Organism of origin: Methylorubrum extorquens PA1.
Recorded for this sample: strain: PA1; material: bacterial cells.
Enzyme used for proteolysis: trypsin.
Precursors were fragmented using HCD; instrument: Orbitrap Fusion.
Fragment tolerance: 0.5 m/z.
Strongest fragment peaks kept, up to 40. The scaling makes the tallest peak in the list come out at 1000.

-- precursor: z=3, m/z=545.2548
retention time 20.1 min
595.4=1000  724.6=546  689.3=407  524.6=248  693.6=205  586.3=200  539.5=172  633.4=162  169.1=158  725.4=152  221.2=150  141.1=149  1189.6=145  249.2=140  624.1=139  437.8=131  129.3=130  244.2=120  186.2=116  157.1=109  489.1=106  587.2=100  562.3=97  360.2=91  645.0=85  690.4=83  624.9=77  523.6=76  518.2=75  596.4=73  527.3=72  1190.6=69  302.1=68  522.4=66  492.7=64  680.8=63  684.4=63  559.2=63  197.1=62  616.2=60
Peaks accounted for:
221.2,a2
249.2,b2
360.2,y3
489.1,y9^2
539.5,precursor-H2O^3
562.3,y5
586.3,y11-H2O^2
595.4,y11^2
633.4,y6
645.0,y12^2
684.4,y13-H2O^2
693.6,y13^2
1189.6,y11
1190.6,y11 M+1
Best match: M(+15.99)TPVPDDTQASDGRK
Certainty: 0.99
Calculated mass: 1632.7413 Da
Error: +0.7 ppm
Cleavages seen: 7 of 14